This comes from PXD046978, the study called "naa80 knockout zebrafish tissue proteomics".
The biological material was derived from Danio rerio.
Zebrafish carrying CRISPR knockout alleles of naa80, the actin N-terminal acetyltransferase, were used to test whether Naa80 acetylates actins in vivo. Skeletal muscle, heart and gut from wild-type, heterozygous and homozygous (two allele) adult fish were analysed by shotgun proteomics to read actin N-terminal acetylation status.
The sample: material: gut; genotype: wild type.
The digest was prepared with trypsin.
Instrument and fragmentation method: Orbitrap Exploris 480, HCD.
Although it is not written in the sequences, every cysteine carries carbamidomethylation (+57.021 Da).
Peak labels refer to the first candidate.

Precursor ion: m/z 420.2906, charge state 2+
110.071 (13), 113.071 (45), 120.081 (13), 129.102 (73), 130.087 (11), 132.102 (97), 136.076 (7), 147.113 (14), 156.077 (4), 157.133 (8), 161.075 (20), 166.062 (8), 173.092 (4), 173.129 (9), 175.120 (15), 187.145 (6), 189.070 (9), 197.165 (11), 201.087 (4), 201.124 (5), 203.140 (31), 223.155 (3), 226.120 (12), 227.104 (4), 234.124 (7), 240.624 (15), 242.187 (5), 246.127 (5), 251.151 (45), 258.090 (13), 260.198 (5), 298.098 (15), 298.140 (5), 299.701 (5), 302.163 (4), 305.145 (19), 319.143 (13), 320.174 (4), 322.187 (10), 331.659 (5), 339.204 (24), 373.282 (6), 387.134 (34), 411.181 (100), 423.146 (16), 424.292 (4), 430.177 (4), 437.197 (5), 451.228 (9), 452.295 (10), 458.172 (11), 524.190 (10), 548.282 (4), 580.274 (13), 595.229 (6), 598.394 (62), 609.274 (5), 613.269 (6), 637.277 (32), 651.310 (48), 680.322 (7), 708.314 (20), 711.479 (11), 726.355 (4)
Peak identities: 147.113 is y1 +K | 260.198 is y2 +I | 373.282 is y3 +I | 598.394 is y5 +PQ | 299.701 is y5^2 | 711.479 is y6 +L | 242.187 is b2 +KL | 129.102 is y1-18 | 130.087 is y1-17
Peptide candidates:
* KLPQIIK | fair
Precursor neutral mass: 838.567 Da